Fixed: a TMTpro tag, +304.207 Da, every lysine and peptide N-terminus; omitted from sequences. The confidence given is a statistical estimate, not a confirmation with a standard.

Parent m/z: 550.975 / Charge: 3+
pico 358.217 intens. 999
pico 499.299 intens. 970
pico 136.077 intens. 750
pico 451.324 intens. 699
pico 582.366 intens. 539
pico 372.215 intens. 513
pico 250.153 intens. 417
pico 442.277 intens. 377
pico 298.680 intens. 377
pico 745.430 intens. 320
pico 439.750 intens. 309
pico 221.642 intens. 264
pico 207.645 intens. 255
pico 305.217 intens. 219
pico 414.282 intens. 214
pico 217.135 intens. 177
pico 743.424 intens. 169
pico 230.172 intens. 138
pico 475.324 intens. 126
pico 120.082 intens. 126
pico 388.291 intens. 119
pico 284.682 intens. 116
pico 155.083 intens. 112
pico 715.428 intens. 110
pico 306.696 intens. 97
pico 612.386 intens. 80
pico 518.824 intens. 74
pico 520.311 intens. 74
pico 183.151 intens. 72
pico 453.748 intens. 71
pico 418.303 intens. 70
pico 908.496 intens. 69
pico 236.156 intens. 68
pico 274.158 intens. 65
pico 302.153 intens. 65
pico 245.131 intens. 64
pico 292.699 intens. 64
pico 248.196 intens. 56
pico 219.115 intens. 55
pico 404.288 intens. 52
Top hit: HGPFYYMK
Confidence: 99%
Modifications: only the fixed ones
Chemical formula: C67[13C]14H117N13[15N]4O17S
Backbone bonds with an ion: 7 of 7
Organism: Mus musculus
Measured neutral mass: 1649.903 Da
Order not fixed by the main ion series: none
Annotated peaks:
m/z 451.324: y1
m/z 582.366: y2
m/z 745.430: y3
m/z 908.496: y4
m/z 442.277: b1
m/z 221.642: b1²⁺
m/z 499.299: b2
m/z 250.153: b2²⁺
m/z 298.680: b3²⁺
m/z 743.424: b4
m/z 372.215: b4²⁺
m/z 453.748: b5²⁺
m/z 414.282: a1
m/z 715.428: a4
m/z 155.083: GP internal
m/z 217.135: PF-CO internal
m/z 245.131: PF internal
m/z 302.153: GPF internal
m/z 120.082: imm. F
m/z 136.077: imm. Y
m/z 305.217: cleaved tag

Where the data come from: Species sampled: Mus musculus. The sample: run type: fraction series; material: neocortex; fraction: basic pH fraction 30. Digest: trypsin. The peptide ions were fragmented by HCD; the mass spectrometer was Orbitrap Exploris 480.